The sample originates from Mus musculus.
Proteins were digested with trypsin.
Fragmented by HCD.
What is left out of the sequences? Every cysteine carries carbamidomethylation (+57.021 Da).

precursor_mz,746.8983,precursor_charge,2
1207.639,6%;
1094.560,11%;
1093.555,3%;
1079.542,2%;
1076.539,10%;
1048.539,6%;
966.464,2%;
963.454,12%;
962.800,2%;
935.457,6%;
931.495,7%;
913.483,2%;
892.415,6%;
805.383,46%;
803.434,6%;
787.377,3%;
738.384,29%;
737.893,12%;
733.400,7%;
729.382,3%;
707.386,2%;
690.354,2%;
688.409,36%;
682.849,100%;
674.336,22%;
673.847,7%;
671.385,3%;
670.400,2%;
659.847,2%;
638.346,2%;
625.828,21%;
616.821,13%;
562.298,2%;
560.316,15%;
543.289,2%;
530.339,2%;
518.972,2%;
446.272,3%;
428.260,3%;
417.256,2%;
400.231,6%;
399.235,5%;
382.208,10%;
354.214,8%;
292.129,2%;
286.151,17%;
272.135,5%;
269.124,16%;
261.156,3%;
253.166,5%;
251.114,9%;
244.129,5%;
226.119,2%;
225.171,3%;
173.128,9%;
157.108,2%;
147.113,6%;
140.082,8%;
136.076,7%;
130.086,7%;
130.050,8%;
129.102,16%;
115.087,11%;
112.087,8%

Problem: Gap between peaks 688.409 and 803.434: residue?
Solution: The spacing comes out at 115.025. That corresponds to aspartate (D), residue mass 115.027.

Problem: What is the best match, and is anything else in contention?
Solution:
  [Acetyl]-SRIYQDSALRNK 99%

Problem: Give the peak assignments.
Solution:
| m/z | ion |
|---|---|
| 147.113 | y1 +K |
| 261.156 | y2 +N |
| 417.256 | y3 +R |
| 530.339 | y4 +L |
| 688.409 | y6 +SA |
| 803.434 | y7 +D |
| 931.495 | y8 +Q |
| 1094.560 | y9 +Y |
| 1207.639 | y10 +I |
| 130.050 | b1 +[Acetyl]-S |
| 286.151 | b2 +R |
| 399.235 | b3 +I |
| 562.298 | b4 +Y |
| 690.354 | b5 +Q |
| 805.383 | b6 +D |
| 892.415 | b7 +S |
| 963.454 | b8 +A |
| 1076.539 | b9 +L |
| 616.821 | b10²⁺ +R |
| 673.847 | b11²⁺ +N |
| 129.102 | y1-H2O |
| 130.086 | y1-NH3 |
| 244.129 | y2-NH3 |
| 400.231 | y3-NH3 |
| 670.400 | y6-H2O |
| 671.385 | y6-NH3 |
| 913.483 | y8-H2O |
| 269.124 | b2-NH3 |
| 382.208 | b3-NH3 |
| 787.377 | b6-H2O |
| 935.457 | a8 |
| 1048.539 | a9 |
| 737.893 | p-H2O²⁺ |
| 738.384 | p-NH3²⁺ |
| 292.129 | int. YQ |
| 428.260 | int. SALR |
| 112.087 | Imm-R-NH3 |
| 136.076 | Imm-Y |

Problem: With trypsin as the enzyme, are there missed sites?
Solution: 2 in total, after R2 and R10.

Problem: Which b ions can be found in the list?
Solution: b1, b2, b3, b4, b5, b6, b7, b8, b9, b10 and b11.

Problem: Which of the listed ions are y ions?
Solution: y1, y2, y3, y4, y6, y7, y8, y9 and y10.